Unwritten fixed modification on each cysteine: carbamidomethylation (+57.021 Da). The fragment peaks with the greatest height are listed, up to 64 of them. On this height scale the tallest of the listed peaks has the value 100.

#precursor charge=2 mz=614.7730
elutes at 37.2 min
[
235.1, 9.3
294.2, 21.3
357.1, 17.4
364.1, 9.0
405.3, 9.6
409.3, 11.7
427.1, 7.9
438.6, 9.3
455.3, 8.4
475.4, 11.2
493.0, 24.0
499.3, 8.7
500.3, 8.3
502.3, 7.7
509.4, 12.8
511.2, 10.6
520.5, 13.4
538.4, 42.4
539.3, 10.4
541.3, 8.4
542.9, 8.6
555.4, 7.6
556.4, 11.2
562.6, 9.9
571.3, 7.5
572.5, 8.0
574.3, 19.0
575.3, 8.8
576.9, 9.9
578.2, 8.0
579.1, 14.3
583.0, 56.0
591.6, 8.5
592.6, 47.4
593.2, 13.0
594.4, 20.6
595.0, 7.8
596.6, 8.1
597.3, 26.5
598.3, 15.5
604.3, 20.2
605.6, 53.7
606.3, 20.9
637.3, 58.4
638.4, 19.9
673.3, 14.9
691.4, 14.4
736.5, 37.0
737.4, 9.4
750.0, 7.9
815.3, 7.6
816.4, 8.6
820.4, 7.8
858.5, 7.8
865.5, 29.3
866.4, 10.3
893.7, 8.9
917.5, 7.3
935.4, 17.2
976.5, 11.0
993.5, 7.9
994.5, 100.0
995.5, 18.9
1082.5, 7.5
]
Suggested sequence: SM(+15.99)Q(+0.98)DLVEDFK
Assignment confidence: near certain
Competing matches: nothing close
Molecular formula: C52H81N11O21S
Monoisotopic mass: 1227.5329 Da
Intensity explained: 47%
Measured neutral mass: 1227.531 Da
Order taken from the database: D4-L5
Ion assignments:
[
235.1, 9.3 <b2>
294.2, 21.3 <y2>
357.1, 17.4 <none>
364.1, 9.0 <b3>
405.3, 9.6 <none>
409.3, 11.7 <y3>
427.1, 7.9 <none>
438.6, 9.3 <none>
455.3, 8.4 <none>
475.4, 11.2 <none>
493.0, 24.0 <none>
499.3, 8.7 <none>
500.3, 8.3 <none>
502.3, 7.7 <none>
509.4, 12.8 <none>
511.2, 10.6 <none>
520.5, 13.4 <none>
538.4, 42.4 <y4>
539.3, 10.4 <y4+i>
541.3, 8.4 <none>
542.9, 8.6 <none>
555.4, 7.6 <none>
556.4, 11.2 <none>
562.6, 9.9 <none>
571.3, 7.5 <y9(2+)>
572.5, 8.0 <none>
574.3, 19.0 <b5-H2O>
575.3, 8.8 <b5-H2O+i>
576.9, 9.9 <none>
578.2, 8.0 <none>
579.1, 14.3 <none>
583.0, 56.0 <none>
591.6, 8.5 <none>
592.6, 47.4 <none>
593.2, 13.0 <none>
594.4, 20.6 <none>
595.0, 7.8 <none>
596.6, 8.1 <none>
597.3, 26.5 <none>
598.3, 15.5 <none>
604.3, 20.2 <none>
605.6, 53.7 <prec-H2O(2+)>
606.3, 20.9 <none>
637.3, 58.4 <y5>
638.4, 19.9 <y5+i>
673.3, 14.9 <b6-H2O>
691.4, 14.4 <b6>
736.5, 37.0 <none>
737.4, 9.4 <none>
750.0, 7.9 <none>
815.3, 7.6 <none>
816.4, 8.6 <none>
820.4, 7.8 <b7>
858.5, 7.8 <none>
865.5, 29.3 <y7>
866.4, 10.3 <y7+i>
893.7, 8.9 <none>
917.5, 7.3 <b8-H2O>
935.4, 17.2 <b8>
976.5, 11.0 <y8-H2O>
993.5, 7.9 <none>
994.5, 100.0 <y8>
995.5, 18.9 <y8+i>
1082.5, 7.5 <b9>
]

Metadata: Digest: trypsin. Run on LTQ Orbitrap Elite, fragmented with CID. MS2 resolution: low (0.5 m/z tolerance).